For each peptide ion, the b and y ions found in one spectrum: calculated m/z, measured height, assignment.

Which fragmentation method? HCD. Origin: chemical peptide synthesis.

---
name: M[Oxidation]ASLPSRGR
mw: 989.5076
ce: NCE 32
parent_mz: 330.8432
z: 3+
MZ: [286.67, 175.12, 386.72, 572.33, 422.24, 343.21, 232.14]
abundance: [10000, 4006, 2134, 1877, 1764, 1742, 1278]
ion: ["y5 2+", "y1", "y7 2+", "y5", "y8 2+", "y6 2+", "y2"]

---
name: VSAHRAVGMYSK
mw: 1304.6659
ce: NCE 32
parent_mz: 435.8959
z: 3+
MZ: [603.81, 560.29, 524.77, 234.14, 147.11, 397.21, 585.27, 187.11, 258.14, 622.34, 456.24, 311.67, 455.24, 389.72, 909.47, 528.25, 755.38, 199.11, 276.16, 536.77, 911.48, 684.34, 361.21, 778.43, 395.20]
abundance: [10000, 3481, 1864, 1853, 1292, 906, 834, 714, 492, 437, 380, 375, 300, 287, 245, 189, 181, 179, 156, 146, 142, 126, 111, 99, 45]
ion: ["y11 2+", "y10 2+", "y9 2+", "y2", "y1", "y3", "y5", "b2", "b3", "b6", "y8 2+", "b6 2+", "b9 2+", "b8 2+", "b9", "y4", "y7", "y3 2+", "b5 2+", "b10 2+", "y8", "y6", "b7 2+", "b8", "b4"]

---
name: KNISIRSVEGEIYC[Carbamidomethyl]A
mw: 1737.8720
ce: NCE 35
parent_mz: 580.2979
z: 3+
MZ: [607.33, 250.09, 663.87, 1213.65, 745.40, 1326.74, 514.30, 542.81, 805.90, 413.15, 1027.59, 356.23, 1084.61, 449.78, 243.15]
abundance: [10000, 5859, 4373, 2317, 837, 760, 718, 565, 447, 420, 392, 384, 287, 275, 272]
ion: ["b11 2+", "y2", "b12 2+", "b11", "b13 2+", "b12", "b9 2+", "b10 2+", "y14 2+", "y3", "b9", "b3", "b10", "b8 2+", "b2"]

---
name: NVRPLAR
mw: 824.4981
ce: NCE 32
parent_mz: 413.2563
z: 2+
MZ: [456.29, 175.12, 651.39, 370.22, 580.36, 214.12, 228.65, 356.23, 306.70, 246.16, 359.24, 612.39, 290.68]
abundance: [10000, 5752, 2998, 2163, 1395, 1180, 1060, 759, 659, 552, 316, 133, 115]
ion: ["y4", "y1", "b6", "b3", "b5", "b2", "y4 2+", "y6 2+", "y5 2+", "y2", "y3", "y5", "b5 2+"]

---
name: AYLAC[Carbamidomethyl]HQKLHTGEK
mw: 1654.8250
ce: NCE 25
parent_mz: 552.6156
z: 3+
MZ: [711.37, 654.83, 235.11, 792.90, 619.31, 755.37, 348.19, 539.29, 571.28, 684.37, 434.22, 147.11, 470.76, 611.81, 716.32, 1077.58, 342.69, 406.73, 486.74, 940.52, 543.28]
abundance: [10000, 4277, 1891, 982, 951, 522, 436, 314, 224, 191, 141, 136, 116, 54, 52, 40, 40, 38, 37, 36, 31]
ion: ["y12 2+", "y11 2+", "b2", "y13 2+", "y10 2+", "b13 2+", "b3", "y9 2+", "y5", "y6", "y4", "y1", "y8 2+", "b10 2+", "b6", "y9", "y6 2+", "y7 2+", "b8 2+", "y8", "b9 2+"]

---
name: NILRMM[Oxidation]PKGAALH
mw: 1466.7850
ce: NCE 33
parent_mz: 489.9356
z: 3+
MZ: [156.08, 620.84, 468.26, 775.40, 228.13, 269.16, 628.36, 693.40, 497.32, 347.21, 340.20, 564.80, 596.35, 564.29, 411.24, 249.16]
abundance: [10000, 1196, 1016, 743, 709, 526, 352, 339, 317, 277, 266, 233, 219, 204, 175, 106]
ion: ["y1", "y11 2+", "y5", "b6", "b2", "y2", "b5", "y7", "b4", "y7 2+", "y3", "b10 2+", "y6", "y10 2+", "y4", "b4 2+"]

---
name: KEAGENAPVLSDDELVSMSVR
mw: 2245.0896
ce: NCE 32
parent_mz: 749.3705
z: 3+
MZ: [579.29, 678.36, 896.45, 700.33, 791.44, 1009.53, 1237.57, 175.12, 492.26, 1150.54, 1035.51, 361.22, 920.49, 1350.66, 515.25, 728.33, 629.29, 399.19, 1455.66, 663.81, 350.67, 329.18, 274.19]
abundance: [10000, 9404, 6265, 5063, 3853, 3730, 3423, 3286, 2251, 2150, 2047, 1956, 1776, 1107, 1026, 596, 587, 555, 425, 385, 385, 348, 333]
ion: ["y5", "y6", "b9", "b7", "y7", "b10", "y11", "y1", "y4", "y10", "y9", "y3", "y8", "y12", "b5", "b14 2+", "b6", "b8 2+", "b14", "b13 2+", "b7 2+", "b3", "y2"]

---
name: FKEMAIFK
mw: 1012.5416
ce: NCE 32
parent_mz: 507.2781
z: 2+
MZ: [738.39, 294.18, 433.74, 276.17, 720.37, 147.11, 609.34, 866.48, 478.30, 407.27, 405.21, 607.29, 536.25]
abundance: [10000, 5093, 3494, 2603, 2529, 2416, 2240, 1788, 1116, 993, 975, 697, 226]
ion: ["y6", "y2", "y7 2+", "b2", "b6", "y1", "y5", "y7", "y4", "y3", "b3", "b5", "b4"]